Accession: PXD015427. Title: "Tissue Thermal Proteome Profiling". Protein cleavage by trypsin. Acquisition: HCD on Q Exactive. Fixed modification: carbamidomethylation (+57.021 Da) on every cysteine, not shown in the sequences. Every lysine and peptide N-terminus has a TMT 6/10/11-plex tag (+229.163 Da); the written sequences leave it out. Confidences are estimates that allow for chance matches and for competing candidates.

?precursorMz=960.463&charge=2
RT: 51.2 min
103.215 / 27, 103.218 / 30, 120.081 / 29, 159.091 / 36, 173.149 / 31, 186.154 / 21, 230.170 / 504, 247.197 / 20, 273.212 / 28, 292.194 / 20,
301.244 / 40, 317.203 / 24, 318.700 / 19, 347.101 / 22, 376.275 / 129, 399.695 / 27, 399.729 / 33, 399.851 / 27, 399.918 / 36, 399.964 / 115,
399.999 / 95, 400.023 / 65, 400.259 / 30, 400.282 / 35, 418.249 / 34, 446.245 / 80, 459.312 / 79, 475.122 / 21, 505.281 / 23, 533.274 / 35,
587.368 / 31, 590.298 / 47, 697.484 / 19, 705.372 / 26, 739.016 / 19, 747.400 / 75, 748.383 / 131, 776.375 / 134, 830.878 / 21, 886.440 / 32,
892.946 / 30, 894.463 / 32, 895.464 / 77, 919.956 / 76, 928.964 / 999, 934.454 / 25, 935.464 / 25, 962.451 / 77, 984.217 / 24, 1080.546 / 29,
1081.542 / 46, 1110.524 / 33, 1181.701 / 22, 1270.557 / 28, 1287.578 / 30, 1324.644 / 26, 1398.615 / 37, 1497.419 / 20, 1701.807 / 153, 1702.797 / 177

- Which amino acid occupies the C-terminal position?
  K (lysine).

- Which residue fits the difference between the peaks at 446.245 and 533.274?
  The spacing of 87.029 matches serine (S), whose residue mass is 87.032.

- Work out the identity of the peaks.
  376.275 is y1 +K, 317.203 is b1 +S, 446.245 is b2 +E, 533.274 is b3 +S, 590.298 is b4 +G, 776.375 is b5 +W, 962.451 is b6 +W, 459.312 is y2-CH4SO, 587.368 is y3-CH4SO, 747.400 is y4-CH4SO, 894.463 is y5-CH4SO, 1080.546 is y6-CH4SO, 418.249 is a2, 505.281 is a3, 748.383 is a5, 120.081 is Imm-F, 159.091 is Imm-W, 230.170 is intact tag

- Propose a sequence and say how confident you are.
  * SESGWWFCQM[Oxidation]K, 99%

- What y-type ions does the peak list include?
  y1.